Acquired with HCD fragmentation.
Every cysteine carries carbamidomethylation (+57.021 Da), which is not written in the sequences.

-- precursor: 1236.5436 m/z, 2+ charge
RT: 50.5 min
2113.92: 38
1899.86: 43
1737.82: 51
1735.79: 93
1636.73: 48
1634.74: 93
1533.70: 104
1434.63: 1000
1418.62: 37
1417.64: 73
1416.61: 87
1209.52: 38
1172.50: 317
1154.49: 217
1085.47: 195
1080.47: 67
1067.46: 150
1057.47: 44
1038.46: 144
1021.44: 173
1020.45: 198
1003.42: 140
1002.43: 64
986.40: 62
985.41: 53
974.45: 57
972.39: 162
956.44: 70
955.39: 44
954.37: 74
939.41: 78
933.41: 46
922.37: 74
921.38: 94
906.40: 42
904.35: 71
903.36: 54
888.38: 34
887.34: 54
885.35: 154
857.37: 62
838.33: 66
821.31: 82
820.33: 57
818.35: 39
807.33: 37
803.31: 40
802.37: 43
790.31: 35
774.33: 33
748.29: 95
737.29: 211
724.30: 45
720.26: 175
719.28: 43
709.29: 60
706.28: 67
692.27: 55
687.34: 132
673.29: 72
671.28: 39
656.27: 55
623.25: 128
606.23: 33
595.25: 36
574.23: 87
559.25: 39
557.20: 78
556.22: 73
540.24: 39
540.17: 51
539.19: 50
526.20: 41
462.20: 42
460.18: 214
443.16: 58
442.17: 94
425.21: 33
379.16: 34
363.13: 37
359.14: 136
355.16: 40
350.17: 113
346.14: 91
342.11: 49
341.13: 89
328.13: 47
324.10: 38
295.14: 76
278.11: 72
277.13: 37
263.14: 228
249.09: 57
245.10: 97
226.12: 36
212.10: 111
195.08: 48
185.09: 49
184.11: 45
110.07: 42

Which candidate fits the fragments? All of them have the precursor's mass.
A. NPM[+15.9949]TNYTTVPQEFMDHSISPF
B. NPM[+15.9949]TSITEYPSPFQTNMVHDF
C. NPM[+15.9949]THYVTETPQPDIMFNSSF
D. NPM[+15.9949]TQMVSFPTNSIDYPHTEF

A
Ion types: b and y; matched: 20 for A, 5 for B, 5 for C and 7 for D.

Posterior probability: 99%
Annotated peaks:
y(2)	263.14
y(3)	350.17
y(6)	687.34
y(7)	802.37
y(8)	933.41
y(9)	1080.47
y(10)	1209.52
y(12)	1434.63
y(13)	1533.70
y(14)	1634.74
y(15)	1735.79
y(18)	2113.92
y(18)^2+	1057.47
b(2)	212.10
b(3)	359.14
b(4)	460.18
b(5)	574.23
b(6)	737.29
b(7)	838.33
b(9)	1038.46
y(12)-18	1416.61
b(2)-17	195.08
b(3)-64	295.14
b(3)-18	341.13
b(3)-17	342.11
b(4)-18	442.17
b(4)-17	443.16
b(5)-18	556.22
b(5)-17	557.20
b(6)-64	673.29
b(6)-18	719.28
b(6)-17	720.26
b(7)-18	820.33
b(7)-17	821.31
b(8)-18	921.38
b(8)-17	922.37
b(9)-64	974.45
b(9)-18	1020.45
b(9)-17	1021.44
a(2)	184.11
a(6)	709.29
internal-SP	185.09
internal-PQ	226.12
internal-PM[+15.9949]	245.10
internal-M[+15.9949]T	249.09
internal-NY	278.11
internal-PM[+15.9949]T-18	328.13
internal-PM[+15.9949]T	346.14
internal-PQE	355.16
internal-M[+15.9949]TN	363.13
internal-TNY	379.16
internal-HSIS	425.21
internal-M[+15.9949]TNY	526.20
internal-PM[+15.9949]TNY	623.25
internal-PM[+15.9949]TNYT	724.30
internal-PQEFMD	748.29
imm(H)	110.07